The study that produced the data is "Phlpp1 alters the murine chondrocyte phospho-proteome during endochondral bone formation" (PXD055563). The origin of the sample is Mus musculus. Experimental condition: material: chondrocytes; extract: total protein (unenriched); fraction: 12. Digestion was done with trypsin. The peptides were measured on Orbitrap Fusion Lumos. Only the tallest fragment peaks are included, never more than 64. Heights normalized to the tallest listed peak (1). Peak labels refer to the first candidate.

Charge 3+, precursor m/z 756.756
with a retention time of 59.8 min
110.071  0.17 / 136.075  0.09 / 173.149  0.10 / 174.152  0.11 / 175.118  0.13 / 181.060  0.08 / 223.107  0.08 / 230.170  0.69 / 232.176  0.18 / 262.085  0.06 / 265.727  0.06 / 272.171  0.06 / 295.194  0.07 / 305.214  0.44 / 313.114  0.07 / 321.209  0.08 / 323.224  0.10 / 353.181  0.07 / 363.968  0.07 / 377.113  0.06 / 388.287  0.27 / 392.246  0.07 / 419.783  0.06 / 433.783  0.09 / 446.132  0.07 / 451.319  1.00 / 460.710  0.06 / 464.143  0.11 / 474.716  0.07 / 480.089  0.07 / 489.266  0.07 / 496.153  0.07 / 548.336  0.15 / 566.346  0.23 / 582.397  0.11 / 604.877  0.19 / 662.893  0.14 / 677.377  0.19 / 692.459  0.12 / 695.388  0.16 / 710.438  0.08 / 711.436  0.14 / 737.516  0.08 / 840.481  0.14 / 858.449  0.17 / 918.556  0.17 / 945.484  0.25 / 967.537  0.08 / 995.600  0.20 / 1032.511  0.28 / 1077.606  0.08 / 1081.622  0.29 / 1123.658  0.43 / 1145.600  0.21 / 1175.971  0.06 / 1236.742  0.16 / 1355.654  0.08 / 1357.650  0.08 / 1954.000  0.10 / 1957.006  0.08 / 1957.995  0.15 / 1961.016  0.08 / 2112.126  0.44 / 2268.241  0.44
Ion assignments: y1 at 451.319, y2 at 566.346, y3 at 695.388, y4 at 858.449, y5 at 945.484, y6 at 1032.511, y7 at 1145.600, b1 at 737.516, b2^2 at 433.783, b3 at 995.600, b4 at 1123.658, b5 at 1236.742, y2-H2O at 548.336, y3-H2O at 677.377, precursor at 2268.241, imm(Y) at 136.075, intact tag at 305.214
Top candidate: (tmtpro)-K(tmtpro)EEQLSSYEDK(tmtpro)
P(correct): 0.99
Molecular formula: C81[13C]21H165N17[15N]6O33; Monoisotopic mass: 2267.2467 Da; Explained intensity: 44%; Cleavages seen: 10 of 10; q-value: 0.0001; Protein match: DNA repair protein RAD50 (Rad50, P70388); Residues: 618-628; Protein's organism: Mus musculus; Observed mass: 2267.246 Da